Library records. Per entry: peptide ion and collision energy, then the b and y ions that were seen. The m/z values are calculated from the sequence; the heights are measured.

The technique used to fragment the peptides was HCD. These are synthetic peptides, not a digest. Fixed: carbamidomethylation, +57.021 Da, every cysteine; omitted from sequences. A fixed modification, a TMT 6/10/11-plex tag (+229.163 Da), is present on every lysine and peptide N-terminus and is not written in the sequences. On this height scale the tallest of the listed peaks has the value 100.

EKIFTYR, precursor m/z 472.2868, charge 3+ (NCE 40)
  <mz>175.1190</mz><i>100</i> "y1"
  <mz>338.1823</mz><i>12</i> "y2"
  <mz>358.7390</mz><i>29</i> "b2^2"
  <mz>359.2128</mz><i>14</i> "b1"
  <mz>415.2810</mz><i>72</i> "b3^2"
  <mz>439.2299</mz><i>8</i> "y3"
  <mz>488.8152</mz><i>55</i> "b4^2"
  <mz>528.8238</mz><i>9</i> "y6^2"
  <mz>539.3391</mz><i>25</i> "b5^2"
  <mz>586.2984</mz><i>18</i> "y4"
  <mz>699.3824</mz><i>13</i> "y5"

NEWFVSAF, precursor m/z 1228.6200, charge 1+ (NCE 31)
  <mz>344.2131</mz><i>13</i> "b1"
  <mz>473.2557</mz><i>55</i> "b2"
  <mz>659.3350</mz><i>70</i> "b3"
  <mz>806.4034</mz><i>100</i> "b4"
  <mz>905.4719</mz><i>52</i> "b5"
  <mz>992.5039</mz><i>33</i> "b6"
  <mz>1063.5410</mz><i>12</i> "b7"

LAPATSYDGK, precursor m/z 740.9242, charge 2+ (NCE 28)
  <mz>343.2543</mz><i>50</i> "b1"
  <mz>376.2757</mz><i>4</i> "y1"
  <mz>414.2914</mz><i>100</i> "b2"
  <mz>433.2972</mz><i>79</i> "y2"
  <mz>511.3441</mz><i>2</i> "b3"
  <mz>534.2822</mz><i>6</i> "y8^2"
  <mz>548.3242</mz><i>8</i> "y3"
  <mz>569.8007</mz><i>9</i> "y9^2"
  <mz>582.3813</mz><i>7</i> "b4"
  <mz>683.4290</mz><i>6</i> "b5"
  <mz>711.3875</mz><i>6</i> "y4"
  <mz>770.4610</mz><i>4</i> "b6"
  <mz>798.4195</mz><i>10</i> "y5"
  <mz>899.4672</mz><i>7</i> "y6"
  <mz>933.5243</mz><i>2</i> "b7"
  <mz>970.5043</mz><i>4</i> "y7"
  <mz>1048.5513</mz><i>37</i> "b8"
  <mz>1067.5570</mz><i>70</i> "y8"
  <mz>1105.5728</mz><i>2</i> "b9"
  <mz>1138.5941</mz><i>26</i> "y9"

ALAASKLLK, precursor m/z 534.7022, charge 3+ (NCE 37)
  <mz>301.2073</mz><i>100</i> "b1"
  <mz>376.2757</mz><i>88</i> "y1"
  <mz>414.2914</mz><i>60</i> "b2"
  <mz>480.3545</mz><i>19</i> "y4^2"
  <mz>485.3285</mz><i>53</i> "b3"
  <mz>489.3598</mz><i>59</i> "y2"
  <mz>500.8314</mz><i>54</i> "b6^2"
  <mz>523.8705</mz><i>44</i> "y5^2"
  <mz>556.3656</mz><i>28</i> "b4"
  <mz>557.3734</mz><i>63</i> "b7^2"
  <mz>559.3891</mz><i>60</i> "y6^2"
  <mz>594.9077</mz><i>83</i> "y7^2"
  <mz>602.4438</mz><i>44</i> "y3"
  <mz>613.9155</mz><i>52</i> "b8^2"
  <mz>643.3976</mz><i>12</i> "b5"
  <mz>651.4497</mz><i>98</i> "y8^2"
  <mz>1046.7338</mz><i>6</i> "y5"
  <mz>1117.7709</mz><i>4</i> "y6"